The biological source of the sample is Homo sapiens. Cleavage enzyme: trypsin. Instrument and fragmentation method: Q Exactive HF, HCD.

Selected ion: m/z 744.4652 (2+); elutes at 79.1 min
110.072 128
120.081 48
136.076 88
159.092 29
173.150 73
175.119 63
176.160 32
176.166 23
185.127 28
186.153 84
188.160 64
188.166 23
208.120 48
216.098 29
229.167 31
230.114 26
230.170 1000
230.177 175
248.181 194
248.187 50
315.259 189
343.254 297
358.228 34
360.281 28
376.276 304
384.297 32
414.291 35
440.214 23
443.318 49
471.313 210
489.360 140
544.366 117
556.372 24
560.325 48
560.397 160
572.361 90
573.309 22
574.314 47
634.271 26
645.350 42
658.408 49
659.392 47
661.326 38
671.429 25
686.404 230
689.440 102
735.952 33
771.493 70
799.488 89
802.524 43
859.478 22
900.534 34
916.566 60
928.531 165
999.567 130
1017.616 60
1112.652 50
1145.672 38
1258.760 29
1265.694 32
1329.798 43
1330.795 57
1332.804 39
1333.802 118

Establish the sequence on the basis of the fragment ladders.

Precursor at m/z 744.4652 and 2+, hence neutral mass 1486.916 Da.

In the y series, reading runs from the C-terminus and begins at water plus a proton (19.018):
y1 376.276: +357.258 = K(+229.16)
y2 489.360: +113.084 = L/I
y3 560.397: +71.037 = A
y4 689.440: +129.043 = E
y5 802.524: +113.084 = L/I
y6 916.566: +114.042 = N
y7 1017.616: +101.050 = T
y8 1145.672: +128.056 = Q
Gap between the last y ion and the whole peptide (MH+): 342.25 = L/I with the terminal +229.16

b ladder, read from the N-terminal end, beginning with a proton (1.007):
b1 343.254: +342.247 = L/I with the terminal +229.16
b2 471.313: +128.059 = Q
b3 572.361: +101.048 = T
b4 686.404: +114.043 = N
b5 799.488: +113.084 = L/I
b6 928.531: +129.043 = E
b7 999.567: +71.036 = A
b8 1112.652: +113.085 = L/I
What remains between the final b ion and the whole peptide (MH+, less water)? 357.26 = K(+229.16)

The spectrum matches [TMT6plex]-LQTNIEALK[TMT6plex], whose calculated mass is 1486.912 Da. The ladders do not distinguish L from I.

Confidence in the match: 99%
Marked peaks: 230.170 (tag ion); 376.276 (y1); 343.254 (b1); 686.404 (b4); 471.313 (b2); 315.259 (a1); 928.531 (b6); 560.397 (y3); 489.360 (y2); 999.567 (b7); 544.366 (a3); 689.440 (y4); 572.361 (b3); 799.488 (b5); 771.493 (a5); 916.566 (y6); 1017.616 (y7); 1112.652 (b8); 443.318 (a2); 658.408 (a4); 802.524 (y5); 1145.672 (y8); 900.534 (a6); 735.952 (prec-NH3++); 216.098 (internal-TN); 185.127 (internal-AL); 230.114 (internal-QT); 671.429 (y4-H2O)